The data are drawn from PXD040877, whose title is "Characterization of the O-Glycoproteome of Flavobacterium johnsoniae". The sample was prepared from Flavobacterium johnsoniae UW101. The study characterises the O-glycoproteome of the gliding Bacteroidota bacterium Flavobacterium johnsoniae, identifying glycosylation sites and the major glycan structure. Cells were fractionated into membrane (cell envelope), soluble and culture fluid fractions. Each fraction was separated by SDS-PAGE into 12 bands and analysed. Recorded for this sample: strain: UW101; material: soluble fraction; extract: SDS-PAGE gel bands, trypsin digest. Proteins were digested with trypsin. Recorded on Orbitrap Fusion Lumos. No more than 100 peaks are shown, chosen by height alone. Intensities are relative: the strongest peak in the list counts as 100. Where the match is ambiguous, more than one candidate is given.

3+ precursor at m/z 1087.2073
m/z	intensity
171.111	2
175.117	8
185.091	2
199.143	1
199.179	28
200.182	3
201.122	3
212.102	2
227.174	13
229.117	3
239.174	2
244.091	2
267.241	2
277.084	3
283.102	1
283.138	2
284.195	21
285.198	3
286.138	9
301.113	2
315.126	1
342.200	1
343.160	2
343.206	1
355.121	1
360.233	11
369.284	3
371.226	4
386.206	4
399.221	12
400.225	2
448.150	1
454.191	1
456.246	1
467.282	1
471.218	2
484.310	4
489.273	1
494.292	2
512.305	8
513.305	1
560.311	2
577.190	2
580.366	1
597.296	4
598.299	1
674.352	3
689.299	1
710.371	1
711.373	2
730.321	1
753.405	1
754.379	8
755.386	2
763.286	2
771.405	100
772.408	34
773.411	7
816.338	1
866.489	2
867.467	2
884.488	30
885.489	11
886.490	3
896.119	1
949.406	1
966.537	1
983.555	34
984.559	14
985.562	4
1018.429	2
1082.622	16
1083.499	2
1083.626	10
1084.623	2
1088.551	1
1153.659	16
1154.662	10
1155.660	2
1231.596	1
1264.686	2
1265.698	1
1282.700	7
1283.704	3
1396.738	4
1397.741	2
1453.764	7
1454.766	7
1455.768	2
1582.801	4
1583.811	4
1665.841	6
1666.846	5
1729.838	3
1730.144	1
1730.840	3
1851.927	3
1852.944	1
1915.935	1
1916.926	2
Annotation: 175.117 -> y(1), 360.233 -> y(3), 489.273 -> y(4), 560.311 -> y(5), 674.352 -> y(6), 771.405 -> y(7), 386.206 -> y(7)^2, 884.488 -> y(8), 983.555 -> y(9), 1082.622 -> y(10), 1153.659 -> y(11), 1282.700 -> y(12), 1396.738 -> y(13), 1453.764 -> y(14), 1582.801 -> y(15), 1729.838 -> y(16), 1915.935 -> y(18), 227.174 -> b(2), 284.195 -> b(3), 512.305 -> b(5), 754.379 -> y(7)-17, 867.467 -> y(8)-17, 966.537 -> y(9)-17, 1264.686 -> y(12)-18, 1665.841 -> y(16)-64, 494.292 -> b(5)-18, 866.489 -> b(9)-18, 199.179 -> a(2), 484.310 -> a(5), 171.111 -> internal IG, 199.143 -> internal VV, 201.122 -> internal ID-28, 212.102 -> internal PN, 229.117 -> internal ID, 244.091 -> internal NE, 277.084 -> internal M[Oxidation]E, 283.102 -> internal EGN-18, 283.138 -> internal PNA, 286.138 -> internal GID, 301.113 -> internal EGN, 315.126 -> internal NEA, 342.200 -> internal IDL, 399.221 -> internal IGID, 597.296 -> internal PNAEGK, 200.182 -> a(2)+i, 285.198 -> b(3)+i, 400.225 -> internal IGID+i, 513.305 -> b(5)+i, 598.299 -> internal PNAEGK+i, 755.386 -> y(7)-17+i, 772.408 -> y(7)+i, 773.411 -> y(7)+2i, 885.489 -> y(8)+i, 886.490 -> y(8)+2i, 984.559 -> y(9)+i, 985.562 -> y(9)+2i, 1083.626 -> y(10)+i, 1084.623 -> y(10)+2i, 1154.662 -> y(11)+i, 1155.660 -> y(11)+2i, 1265.698 -> y(12)-18+i, 1283.704 -> y(12)+i, 1397.741 -> y(13)+i, 1454.766 -> y(14)+i, 1455.768 -> y(14)+2i, 1583.811 -> y(15)+i, 1666.846 -> y(16)-64+i, 1730.840 -> y(16)+i, 1916.926 -> y(18)+i
Proposed sequence: IIGIDLGTTNSC[Carbamidomethyl]VSVM[Oxidation]EGNEAVVIPNAEGKR
Probability correct: 99%
Next best: none
Mods: carbamidomethylation on C12 and oxidation on M16
Formula: C136H231N39O49S2
Calculated monoisotopic mass: 3258.6224 Da
Bond coverage: 19 of 30
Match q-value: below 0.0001
Taxon: Flavobacterium johnsoniae
Measured neutral mass: 3258.600 Da
Residues whose order the peaks leave open: I4-D5, L6-V13, S14-V15, G29-K30